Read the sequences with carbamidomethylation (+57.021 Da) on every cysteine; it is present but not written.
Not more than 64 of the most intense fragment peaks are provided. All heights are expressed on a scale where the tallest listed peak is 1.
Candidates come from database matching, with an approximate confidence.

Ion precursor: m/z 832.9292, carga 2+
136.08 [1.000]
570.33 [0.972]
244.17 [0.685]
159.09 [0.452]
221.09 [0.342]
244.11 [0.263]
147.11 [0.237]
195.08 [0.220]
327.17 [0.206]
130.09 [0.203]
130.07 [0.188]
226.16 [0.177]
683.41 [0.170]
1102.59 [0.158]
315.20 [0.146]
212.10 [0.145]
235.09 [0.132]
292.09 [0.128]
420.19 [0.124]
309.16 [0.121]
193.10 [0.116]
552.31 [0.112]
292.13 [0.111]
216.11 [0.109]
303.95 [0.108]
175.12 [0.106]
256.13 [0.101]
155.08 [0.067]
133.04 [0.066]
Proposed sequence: GYVGWYQQIPGTAPK (0.99)
Formula: C79H113N19O21
Calculated mass: 1663.8358 Da
Share of listed intensity explained: 83%
Cleavages seen: 7 of 14
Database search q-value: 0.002
Source protein: Immmunoglobulin lambda light chain variable region (IGL, A0A0A1E439)
Taxon: Equus caballus
Neutral mass: 1663.844 Da
Order not fixed by the main ion series: G1-Y2, V3-W5, Y6-Q8, P10-T12
Identified fragments: 136.08: imm(Y), 570.33: y6, 244.17: y2, 159.09: imm(W), 221.09: b2, 244.11: internal GW, 147.11: y1, 327.17: internal PGTA, 130.09: y1-NH3, 226.16: y2-H2O, 683.41: y7, 1102.59: y10, 315.20: y3, 420.19: internal YQQ, 193.10: a2, 552.31: y6-H2O, 292.13: internal YQ, 216.11: internal GW-CO, 256.13: internal PGT, 155.08: internal PG

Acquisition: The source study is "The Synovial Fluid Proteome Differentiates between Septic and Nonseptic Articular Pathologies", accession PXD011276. The origin of the sample is Equus caballus. Experimental condition: material: synovial fluid; health: osteochondrosis; extract: ProteoMiner low-abundance protein enrichment, on-bead tryptic digest. The proteins were cleaved with trypsin. Analysis was carried out on Q Exactive.